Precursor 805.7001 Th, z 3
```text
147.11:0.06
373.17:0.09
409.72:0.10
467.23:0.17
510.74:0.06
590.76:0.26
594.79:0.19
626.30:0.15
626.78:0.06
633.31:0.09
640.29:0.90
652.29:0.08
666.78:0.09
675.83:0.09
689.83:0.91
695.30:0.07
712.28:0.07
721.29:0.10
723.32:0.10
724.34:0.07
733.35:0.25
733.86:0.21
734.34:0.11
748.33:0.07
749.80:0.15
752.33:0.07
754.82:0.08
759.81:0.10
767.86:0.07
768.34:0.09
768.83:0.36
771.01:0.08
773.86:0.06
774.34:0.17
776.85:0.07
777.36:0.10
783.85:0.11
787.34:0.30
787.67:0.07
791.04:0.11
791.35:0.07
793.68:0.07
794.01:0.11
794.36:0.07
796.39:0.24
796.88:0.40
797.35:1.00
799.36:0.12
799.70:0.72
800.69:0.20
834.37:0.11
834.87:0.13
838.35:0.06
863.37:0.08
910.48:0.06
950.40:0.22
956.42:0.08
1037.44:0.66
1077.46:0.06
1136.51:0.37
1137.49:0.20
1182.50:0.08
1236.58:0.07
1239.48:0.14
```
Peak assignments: 633.31: y_5 | 863.37: y_7 | 950.40: y_8 | 1037.44: y_9 | 1136.51: y_10 | 834.87: y_15 2+ | 409.72: b_7 2+ | 467.23: b_8 2+ | 510.74: b_9 2+ | 590.76: b_10 2+ | 640.29: b_11 2+ | 689.83: b_12 2+ | 733.35: b_13 2+ | 776.85: b_14 2+ | 834.37: b_15 2+ | 956.42: b_17 2+ | 1077.46: b_19 2+ | 724.34: b_13-H2O 2+ | 767.86: b_14-H2O 2+ | 768.34: b_14-NH3 2+ | 799.70: parent-H2O 3+ | 777.36: b_14 2+ isotope
Top candidate: RLPQDHADSC(+57.02)VVSSDDEELSR - 0.99
Chemical formula: C96H155N31O40S
Theoretical neutral mass: 2414.0768 Da
Intensity explained: 48%

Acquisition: The sample: run type: standard. Fragmentation mode: HCD. Material: synthetic peptides.